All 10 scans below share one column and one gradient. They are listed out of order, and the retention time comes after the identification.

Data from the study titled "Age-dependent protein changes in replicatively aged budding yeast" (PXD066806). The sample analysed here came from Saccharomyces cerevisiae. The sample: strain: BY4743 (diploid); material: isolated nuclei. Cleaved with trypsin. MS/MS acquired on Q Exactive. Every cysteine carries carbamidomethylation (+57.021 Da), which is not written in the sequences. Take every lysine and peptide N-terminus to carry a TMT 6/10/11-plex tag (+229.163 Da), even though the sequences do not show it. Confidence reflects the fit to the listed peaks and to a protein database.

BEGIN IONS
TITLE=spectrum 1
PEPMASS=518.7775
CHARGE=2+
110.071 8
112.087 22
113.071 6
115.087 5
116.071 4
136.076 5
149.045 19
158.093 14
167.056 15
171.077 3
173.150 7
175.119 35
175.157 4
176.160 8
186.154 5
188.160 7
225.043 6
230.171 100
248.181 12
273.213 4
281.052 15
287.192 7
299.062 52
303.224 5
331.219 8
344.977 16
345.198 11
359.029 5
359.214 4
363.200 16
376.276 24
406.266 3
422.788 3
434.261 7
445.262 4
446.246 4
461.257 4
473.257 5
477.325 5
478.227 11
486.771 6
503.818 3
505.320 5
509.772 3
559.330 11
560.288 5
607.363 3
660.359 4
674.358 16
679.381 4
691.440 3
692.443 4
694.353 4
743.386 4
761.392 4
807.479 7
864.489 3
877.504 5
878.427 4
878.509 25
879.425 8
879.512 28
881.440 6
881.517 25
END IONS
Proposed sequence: TLDDSTR
Confidence in the match: 0.95
Close rivals: none
Peaks accounted for:
| m/z | ion |
|---|---|
| 230.171 | cleaved tag |
| 175.119 | y1 |
| 112.087 | imm R-NH3 |
| 674.358 | b4 |
| 363.200 | y3 |
| 158.093 | y1-NH3 |
| 478.227 | y4 |
| 559.330 | b3 |
| 331.219 | b1 |
| 303.224 | a1 |
| 743.386 | b5-H2O |
| 761.392 | b5 |
| 509.772 | prec-H2O 2+ |
Eluted at 37.8 min

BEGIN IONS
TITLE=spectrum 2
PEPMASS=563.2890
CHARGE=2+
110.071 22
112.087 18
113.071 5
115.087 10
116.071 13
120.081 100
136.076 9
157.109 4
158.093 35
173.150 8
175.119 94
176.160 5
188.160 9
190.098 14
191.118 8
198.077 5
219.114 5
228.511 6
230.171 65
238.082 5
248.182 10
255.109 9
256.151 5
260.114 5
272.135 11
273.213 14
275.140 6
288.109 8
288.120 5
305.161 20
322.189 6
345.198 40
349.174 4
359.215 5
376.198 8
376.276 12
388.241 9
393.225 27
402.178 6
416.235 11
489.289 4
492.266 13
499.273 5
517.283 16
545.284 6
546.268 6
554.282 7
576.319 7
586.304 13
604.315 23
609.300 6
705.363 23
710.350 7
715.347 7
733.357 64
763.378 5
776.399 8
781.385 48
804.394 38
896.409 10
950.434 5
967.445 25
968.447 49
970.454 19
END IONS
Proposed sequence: DATSEAFR
Confidence in the match: 0.99
Close rivals: none
Peaks accounted for:
| m/z | ion |
|---|---|
| 120.081 | imm F |
| 175.119 | y1 |
| 230.171 | cleaved tag |
| 733.357 | b5 |
| 781.385 | y7 |
| 345.198 | b1 |
| 804.394 | b6 |
| 158.093 | y1-NH3 |
| 393.225 | y3 |
| 705.363 | a5 |
| 604.315 | b4 |
| 305.161 | y2-NH3 |
| 112.087 | imm R-NH3 |
| 517.283 | b3 |
| 586.304 | b4-H2O |
| 416.235 | b2 |
| 388.241 | a2 |
| 776.399 | a6 |
| 376.198 | y3-NH3 |
| 191.118 | int AF-CO |
| 715.347 | b5-H2O |
| 554.282 | prec-H2O 2+ |
| 576.319 | a4 |
| 710.350 | y6 |
| 322.189 | y2 |
| 609.300 | y5 |
| 288.120 | int SEA |
| 499.273 | b3-H2O |
| 763.378 | y7-H2O |
| 219.114 | int AF |
| 157.109 | y1-H2O |
| 489.289 | a3 |
Eluted at 49.3 min

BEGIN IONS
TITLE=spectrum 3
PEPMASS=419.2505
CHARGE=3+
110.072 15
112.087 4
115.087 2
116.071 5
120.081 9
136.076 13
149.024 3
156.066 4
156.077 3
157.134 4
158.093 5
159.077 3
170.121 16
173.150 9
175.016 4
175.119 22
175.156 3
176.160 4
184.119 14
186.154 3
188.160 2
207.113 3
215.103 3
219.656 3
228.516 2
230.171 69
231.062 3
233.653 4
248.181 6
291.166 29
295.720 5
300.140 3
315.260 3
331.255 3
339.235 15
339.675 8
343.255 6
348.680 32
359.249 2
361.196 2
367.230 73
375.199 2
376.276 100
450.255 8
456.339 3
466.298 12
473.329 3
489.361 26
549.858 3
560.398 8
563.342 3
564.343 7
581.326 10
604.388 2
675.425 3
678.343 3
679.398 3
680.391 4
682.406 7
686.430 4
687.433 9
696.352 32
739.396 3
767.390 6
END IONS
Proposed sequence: HVDDAIK
Confidence in the match: 0.99
Close rivals: none
Peaks accounted for:
| m/z | ion |
|---|---|
| 376.276 | y1 |
| 367.230 | b1 |
| 230.171 | cleaved tag |
| 348.680 | b4 2+ |
| 696.352 | b4 |
| 291.166 | b3 2+ |
| 489.361 | y2 |
| 110.072 | imm H |
| 339.235 | a1 |
| 184.119 | b1 2+ |
| 466.298 | b2 |
| 581.326 | b3 |
| 560.398 | y3 |
| 339.675 | b4-H2O 2+ |
| 767.390 | b5 |
| 233.653 | b2 2+ |
| 675.425 | y4 |
| 215.103 | int VD |
| 231.062 | int DD |
| 678.343 | b4-H2O |
| 739.396 | a5 |
| 359.249 | y1-NH3 |
Eluted at 48.8 min

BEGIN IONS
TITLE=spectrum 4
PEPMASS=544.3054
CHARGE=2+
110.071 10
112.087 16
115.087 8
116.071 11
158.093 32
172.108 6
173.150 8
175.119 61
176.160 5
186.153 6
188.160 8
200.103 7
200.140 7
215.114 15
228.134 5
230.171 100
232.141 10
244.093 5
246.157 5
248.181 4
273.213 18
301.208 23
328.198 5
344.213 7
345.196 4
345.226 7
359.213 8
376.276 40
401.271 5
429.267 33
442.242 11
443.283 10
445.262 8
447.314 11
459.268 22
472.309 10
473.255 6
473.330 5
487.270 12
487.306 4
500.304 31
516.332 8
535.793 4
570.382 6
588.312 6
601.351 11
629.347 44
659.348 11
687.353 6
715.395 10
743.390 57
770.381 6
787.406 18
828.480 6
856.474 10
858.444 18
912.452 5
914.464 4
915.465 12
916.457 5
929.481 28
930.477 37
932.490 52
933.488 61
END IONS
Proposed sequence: AQAENLGR
Confidence in the match: 0.99
Close rivals: none
Peaks accounted for:
| m/z | ion |
|---|---|
| 230.171 | cleaved tag |
| 175.119 | y1 |
| 743.390 | b5 |
| 629.347 | b4 |
| 429.267 | b2 |
| 158.093 | y1-NH3 |
| 500.304 | b3 |
| 301.208 | b1 |
| 459.268 | y4 |
| 787.406 | y7 |
| 273.213 | a1 |
| 112.087 | imm R-NH3 |
| 215.114 | y2-NH3 |
| 442.242 | y4-NH3 |
| 601.351 | a4 |
| 659.348 | y6 |
| 232.141 | y2 |
| 472.309 | a3 |
| 856.474 | b6 |
| 715.395 | a5 |
| 200.103 | int QA |
| 200.140 | int NL-CO |
| 345.226 | y3 |
| 172.108 | int QA-CO |
| 770.381 | y7-NH3 |
| 588.312 | y5 |
| 828.480 | a6 |
| 228.134 | int NL |
| 244.093 | int EN |
| 401.271 | a2 |
| 328.198 | y3-NH3 |
| 535.793 | prec-NH3 2+ |
Eluted at 38.8 min

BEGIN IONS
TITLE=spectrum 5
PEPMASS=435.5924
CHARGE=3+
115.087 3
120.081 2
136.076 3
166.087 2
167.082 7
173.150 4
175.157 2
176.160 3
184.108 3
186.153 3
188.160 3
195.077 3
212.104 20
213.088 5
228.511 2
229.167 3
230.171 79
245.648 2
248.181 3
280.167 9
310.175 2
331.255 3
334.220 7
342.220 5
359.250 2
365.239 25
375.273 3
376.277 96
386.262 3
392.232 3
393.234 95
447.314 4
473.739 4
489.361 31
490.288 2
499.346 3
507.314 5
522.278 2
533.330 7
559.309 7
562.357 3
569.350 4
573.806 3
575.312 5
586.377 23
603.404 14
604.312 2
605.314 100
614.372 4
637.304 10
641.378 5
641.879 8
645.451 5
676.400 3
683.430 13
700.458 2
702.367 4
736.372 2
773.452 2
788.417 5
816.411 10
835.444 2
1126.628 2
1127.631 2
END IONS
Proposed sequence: YPDPNIK
Confidence in the match: 0.99
Close rivals: none
Peaks accounted for:
| m/z | ion |
|---|---|
| 605.314 | b3 |
| 376.277 | y1 |
| 393.234 | b1 |
| 230.171 | cleaved tag |
| 489.361 | y2 |
| 365.239 | a1 |
| 586.377 | y3-NH3 |
| 212.104 | int PN |
| 603.404 | y3 |
| 683.430 | y4-NH3 |
| 816.411 | b5 |
| 788.417 | a5 |
| 213.088 | int PD |
| 342.220 | y4-NH3 2+ |
| 702.367 | b4 |
| 136.076 | imm Y |
| 184.108 | int PN-CO |
| 490.288 | b2 |
| 700.458 | y4 |
| 359.250 | y1-NH3 |
Eluted at 71.2 min

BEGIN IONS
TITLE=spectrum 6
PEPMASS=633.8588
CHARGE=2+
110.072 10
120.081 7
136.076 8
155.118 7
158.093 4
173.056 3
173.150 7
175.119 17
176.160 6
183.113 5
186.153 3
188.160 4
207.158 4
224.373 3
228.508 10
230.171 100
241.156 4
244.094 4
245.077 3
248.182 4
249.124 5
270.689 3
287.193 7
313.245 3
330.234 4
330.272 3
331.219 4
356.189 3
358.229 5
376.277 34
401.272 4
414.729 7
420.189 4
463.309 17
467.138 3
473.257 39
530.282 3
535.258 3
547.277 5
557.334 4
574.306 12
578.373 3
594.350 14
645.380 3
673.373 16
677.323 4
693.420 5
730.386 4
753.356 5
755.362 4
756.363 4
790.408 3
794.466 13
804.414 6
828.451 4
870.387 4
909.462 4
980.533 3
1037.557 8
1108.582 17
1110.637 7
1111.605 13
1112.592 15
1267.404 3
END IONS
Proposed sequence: GADTVMSK
Confidence in the match: 0.99
Close rivals: none
Peaks accounted for:
| m/z | ion |
|---|---|
| 230.171 | cleaved tag |
| 473.257 | b3 |
| 376.277 | y1 |
| 463.309 | y2 |
| 673.373 | b5 |
| 594.350 | y3 |
| 794.466 | y5 |
| 574.306 | b4 |
| 287.193 | b1 |
| 804.414 | b6 |
| 693.420 | y4 |
| 358.229 | b2 |
| 330.234 | a2 |
| 645.380 | a5 |
| 980.533 | y7 |
Eluted at 59.7 min

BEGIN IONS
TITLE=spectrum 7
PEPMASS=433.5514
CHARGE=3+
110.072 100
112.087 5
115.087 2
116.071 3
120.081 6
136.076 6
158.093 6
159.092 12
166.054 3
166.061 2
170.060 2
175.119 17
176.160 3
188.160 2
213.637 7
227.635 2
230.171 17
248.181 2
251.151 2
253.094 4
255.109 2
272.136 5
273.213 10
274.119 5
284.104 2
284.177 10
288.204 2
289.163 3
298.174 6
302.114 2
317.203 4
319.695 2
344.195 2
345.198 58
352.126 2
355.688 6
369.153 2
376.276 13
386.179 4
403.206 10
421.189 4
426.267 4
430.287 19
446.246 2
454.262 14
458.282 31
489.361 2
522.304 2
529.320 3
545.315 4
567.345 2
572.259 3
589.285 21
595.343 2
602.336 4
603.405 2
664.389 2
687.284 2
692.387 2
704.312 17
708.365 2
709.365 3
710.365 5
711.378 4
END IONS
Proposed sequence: DIHDWNNR
Confidence in the match: 0.99
Close rivals: none
Peaks accounted for:
| m/z | ion |
|---|---|
| 110.072 | imm H |
| 345.198 | b1 |
| 458.282 | b2 |
| 589.285 | y4 |
| 430.287 | a2 |
| 230.171 | cleaved tag |
| 704.312 | y5 |
| 175.119 | y1 |
| 159.092 | imm W |
| 403.206 | y3 |
| 158.093 | y1-NH3 |
| 355.688 | b4 2+ |
| 298.174 | b3 2+ |
| 272.136 | y2-NH3 |
| 710.365 | b4 |
| 274.119 | int DW-CO |
| 112.087 | imm R-NH3 |
| 317.203 | a1 |
| 421.189 | y6 2+ |
| 253.094 | int HD |
| 386.179 | y3-NH3 |
| 289.163 | y2 |
| 572.259 | y4-NH3 |
| 302.114 | int DW |
| 595.343 | b3 |
| 687.284 | y5-NH3 |
| 567.345 | a3 |
| 251.151 | int IH |
Eluted at 50.8 min

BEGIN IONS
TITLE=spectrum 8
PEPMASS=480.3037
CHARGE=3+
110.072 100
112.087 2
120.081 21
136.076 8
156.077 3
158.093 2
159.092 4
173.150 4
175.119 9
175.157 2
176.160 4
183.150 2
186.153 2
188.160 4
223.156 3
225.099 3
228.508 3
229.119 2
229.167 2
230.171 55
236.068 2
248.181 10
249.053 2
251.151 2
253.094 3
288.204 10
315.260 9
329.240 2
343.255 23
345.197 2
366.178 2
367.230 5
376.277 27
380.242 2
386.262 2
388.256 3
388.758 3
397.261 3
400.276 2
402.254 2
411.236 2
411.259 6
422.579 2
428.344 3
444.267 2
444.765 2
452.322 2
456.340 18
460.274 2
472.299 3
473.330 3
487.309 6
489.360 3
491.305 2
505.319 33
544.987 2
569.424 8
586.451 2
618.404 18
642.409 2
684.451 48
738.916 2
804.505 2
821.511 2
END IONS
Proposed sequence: LLIDHLEK
Confidence in the match: 0.99
Close rivals: none
Peaks accounted for:
| m/z | ion |
|---|---|
| 110.072 | imm H |
| 230.171 | cleaved tag |
| 684.451 | b4 |
| 505.319 | y2 |
| 376.277 | y1 |
| 343.255 | b1 |
| 456.340 | b2 |
| 618.404 | y3 |
| 315.260 | a1 |
| 569.424 | b3 |
| 487.309 | y2-H2O |
| 411.259 | b5 2+ |
| 225.099 | int DH-CO |
| 428.344 | a2 |
| 223.156 | int HL-CO |
| 253.094 | int DH |
| 821.511 | b5 |
| 251.151 | int HL |
| 402.254 | b5-H2O 2+ |
| 229.119 | int ID |
| 366.178 | int IDH |
Eluted at 124.6 min

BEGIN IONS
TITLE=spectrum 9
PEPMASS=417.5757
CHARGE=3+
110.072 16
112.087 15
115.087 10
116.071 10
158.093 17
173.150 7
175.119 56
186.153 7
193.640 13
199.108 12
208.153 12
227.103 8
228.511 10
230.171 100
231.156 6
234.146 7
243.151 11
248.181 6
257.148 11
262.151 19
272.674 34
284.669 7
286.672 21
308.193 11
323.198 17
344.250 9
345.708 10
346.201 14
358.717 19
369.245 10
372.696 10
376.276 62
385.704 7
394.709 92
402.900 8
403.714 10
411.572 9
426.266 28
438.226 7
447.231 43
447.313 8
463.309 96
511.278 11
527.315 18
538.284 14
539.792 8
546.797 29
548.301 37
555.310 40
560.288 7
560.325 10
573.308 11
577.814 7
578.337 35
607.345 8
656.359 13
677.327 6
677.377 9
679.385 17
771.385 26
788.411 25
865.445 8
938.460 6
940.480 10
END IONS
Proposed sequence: RGETDSK
Confidence in the match: 0.99
Close rivals: none
Peaks accounted for:
| m/z | ion |
|---|---|
| 230.171 | cleaved tag |
| 463.309 | y2 |
| 394.709 | b5 2+ |
| 376.276 | y1 |
| 555.310 | b3-NH3 |
| 578.337 | y3 |
| 426.266 | b2-NH3 |
| 771.385 | b5-NH3 |
| 788.411 | b5 |
| 286.672 | b3 2+ |
| 679.385 | y4 |
| 112.087 | imm R-NH3 |
| 193.640 | b1 2+ |
| 656.359 | b4-NH3 |
| 560.325 | y3-H2O |
| 411.572 | prec-H2O 3+ |
| 865.445 | y6 |
| 438.226 | b6 2+ |
| 385.704 | b5-H2O 2+ |
Eluted at 23.1 min

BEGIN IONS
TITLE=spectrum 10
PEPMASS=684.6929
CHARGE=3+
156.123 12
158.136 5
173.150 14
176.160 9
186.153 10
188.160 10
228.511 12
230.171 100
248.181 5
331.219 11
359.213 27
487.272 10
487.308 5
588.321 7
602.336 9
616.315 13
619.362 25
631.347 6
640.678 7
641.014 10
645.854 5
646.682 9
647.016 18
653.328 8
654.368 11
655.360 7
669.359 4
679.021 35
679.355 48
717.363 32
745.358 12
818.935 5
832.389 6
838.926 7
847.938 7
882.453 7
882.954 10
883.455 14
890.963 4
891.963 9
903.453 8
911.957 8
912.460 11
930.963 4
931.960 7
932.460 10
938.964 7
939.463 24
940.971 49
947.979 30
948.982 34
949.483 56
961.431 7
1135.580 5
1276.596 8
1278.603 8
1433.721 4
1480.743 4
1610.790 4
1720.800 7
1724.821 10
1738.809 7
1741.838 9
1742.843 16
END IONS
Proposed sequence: EQEESEKDKEN
Confidence in the match: 0.99
Close rivals: none
Peaks accounted for:
| m/z | ion |
|---|---|
| 230.171 | cleaved tag |
| 679.355 | prec-NH3 3+ isotope |
| 679.021 | prec-NH3 3+ |
| 717.363 | b8 2+ |
| 359.213 | b1 |
| 619.362 | y3 |
| 616.315 | b3 |
| 745.358 | b4 |
| 654.368 | y7 2+ |
| 331.219 | a1 |
| 487.272 | b2 |
| 602.336 | y3-NH3 |
| 961.431 | b6 |
| 588.321 | a3 |
| 838.926 | y10-NH3 2+ |
| 832.389 | b5 |
| 645.854 | y7-NH3 2+ |
| 1433.721 | b8 |
Eluted at 42.7 min